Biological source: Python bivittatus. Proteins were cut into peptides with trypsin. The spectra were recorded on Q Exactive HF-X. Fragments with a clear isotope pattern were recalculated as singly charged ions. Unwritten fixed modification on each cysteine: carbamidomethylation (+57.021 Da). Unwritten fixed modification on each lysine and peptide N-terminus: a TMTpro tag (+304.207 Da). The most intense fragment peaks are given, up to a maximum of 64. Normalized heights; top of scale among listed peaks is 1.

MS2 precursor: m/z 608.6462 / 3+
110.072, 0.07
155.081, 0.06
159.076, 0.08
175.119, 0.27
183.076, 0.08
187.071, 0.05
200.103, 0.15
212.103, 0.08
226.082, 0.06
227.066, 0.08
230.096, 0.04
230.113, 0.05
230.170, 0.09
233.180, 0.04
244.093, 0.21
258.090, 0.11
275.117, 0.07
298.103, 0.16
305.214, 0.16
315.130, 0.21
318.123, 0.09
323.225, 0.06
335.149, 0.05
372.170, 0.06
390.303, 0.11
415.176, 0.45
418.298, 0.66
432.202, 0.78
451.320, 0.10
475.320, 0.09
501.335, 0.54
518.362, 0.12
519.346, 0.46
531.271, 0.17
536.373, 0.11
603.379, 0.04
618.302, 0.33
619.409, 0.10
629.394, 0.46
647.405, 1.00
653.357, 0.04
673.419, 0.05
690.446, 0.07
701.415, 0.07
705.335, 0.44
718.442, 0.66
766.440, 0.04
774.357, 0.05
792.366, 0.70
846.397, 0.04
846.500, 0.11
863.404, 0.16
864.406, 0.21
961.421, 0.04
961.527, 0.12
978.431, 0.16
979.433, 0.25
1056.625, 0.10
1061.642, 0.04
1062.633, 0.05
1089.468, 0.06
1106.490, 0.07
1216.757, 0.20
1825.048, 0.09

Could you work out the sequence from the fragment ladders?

The precursor ion (m/z 608.6462, charge 3+) has a neutral mass of 1822.917 Da.

y ions: C-terminus first, starting mass water plus a proton (19.018):
y1 175.119: +156.101 = R
y2 335.149: +160.030 = C(+57.02)
y3 432.202: +97.053 = P
y4 531.271: +99.069 = V
y5 618.302: +87.031 = S
y6 705.335: +87.033 = S
y7 792.366: +87.031 = S
y8 863.404: +71.038 = A
y9 978.431: +115.027 = perhaps D
y10 1106.490: +128.059 = Q
MH+ - last y ion: 717.43 = a stretch that the mass alone does not identify

Start at 1.007 (a proton) and follow the b series from the N-terminus:
b1 418.298: +417.291 = L/I with the terminal +304.21
b2 519.346: +101.048 = T
b3 647.405: +128.059 = Q
b4 718.442: +71.037 = A
b5 846.500: +128.058 = Q
b6 961.527: +115.027 = perhaps D

From these steps alone: LTQAQ[gap 115.027]ASSSVPCR. Any L could be I.

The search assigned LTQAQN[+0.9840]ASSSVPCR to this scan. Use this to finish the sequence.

115.027 Da is N[+0.9840], whose residues add up to 115.027.
Its calculated mass is 1822.917 Da, and the precursor gives 1822.917.

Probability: 0.99
Peak labels: AS internal 159.076, y_1 175.119, N[+0.9840]A internal 187.071, QA internal 200.103, TQ-H2O internal 212.103, PC-CO internal 230.096, TQ internal 230.113, QN[+0.9840] internal 244.093, PC internal 258.090, tag ion 305.214, AQN[+0.9840] internal 315.130, y_2-NH3 318.123, y_2 335.149, a_1 390.303, y_3-NH3 415.176, b_1 418.298, y_3 432.202, b_2-H2O 501.335, b_2 519.346, y_4 531.271, y_5 618.302, a_3 619.409, b_3-H2O 629.394, b_3 647.405, a_4 690.446, b_4-NH3 701.415, y_6 705.335, b_4 718.442, y_7-H2O 774.357, y_7 792.366, b_5 846.500, y_8 863.404, b_6 961.527, y_9 978.431, y_10-NH3 1089.468, y_10 1106.490